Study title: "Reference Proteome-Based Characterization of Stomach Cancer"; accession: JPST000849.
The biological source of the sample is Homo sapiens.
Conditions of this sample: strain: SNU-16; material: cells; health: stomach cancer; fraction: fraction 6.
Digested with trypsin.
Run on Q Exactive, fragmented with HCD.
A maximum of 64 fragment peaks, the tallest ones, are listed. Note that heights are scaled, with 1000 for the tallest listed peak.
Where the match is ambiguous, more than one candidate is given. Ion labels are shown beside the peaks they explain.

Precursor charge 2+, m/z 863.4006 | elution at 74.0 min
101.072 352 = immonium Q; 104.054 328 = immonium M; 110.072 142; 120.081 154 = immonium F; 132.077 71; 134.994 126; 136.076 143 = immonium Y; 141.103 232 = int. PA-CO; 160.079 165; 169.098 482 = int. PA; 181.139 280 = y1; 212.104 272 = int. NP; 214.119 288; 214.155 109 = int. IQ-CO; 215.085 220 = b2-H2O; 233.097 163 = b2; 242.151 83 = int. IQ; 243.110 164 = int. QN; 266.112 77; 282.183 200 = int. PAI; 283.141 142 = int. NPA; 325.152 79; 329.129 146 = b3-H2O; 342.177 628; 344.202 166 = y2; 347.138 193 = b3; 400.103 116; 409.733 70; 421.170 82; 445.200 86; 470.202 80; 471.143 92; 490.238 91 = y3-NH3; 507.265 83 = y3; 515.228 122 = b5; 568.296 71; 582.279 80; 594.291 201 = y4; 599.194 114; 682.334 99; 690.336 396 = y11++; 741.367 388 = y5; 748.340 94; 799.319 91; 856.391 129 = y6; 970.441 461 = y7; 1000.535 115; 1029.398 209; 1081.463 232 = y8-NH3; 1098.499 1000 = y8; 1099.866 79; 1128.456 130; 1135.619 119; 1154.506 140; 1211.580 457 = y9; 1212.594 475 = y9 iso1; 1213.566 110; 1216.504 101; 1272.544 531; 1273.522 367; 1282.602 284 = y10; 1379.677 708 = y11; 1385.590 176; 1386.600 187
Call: MTNPAIQNDFSYYR[+6.0201]
ID confidence: 90%
Elemental formula: C70[13C]6H110N20O24S; Precursor mass error: -3.3 ppm; Matched intensity: 64%; From protein: CYFIP-related Rac1 interactor B (CYRIB, Q9NUQ9); Residues: 147-160; Organism: Homo sapiens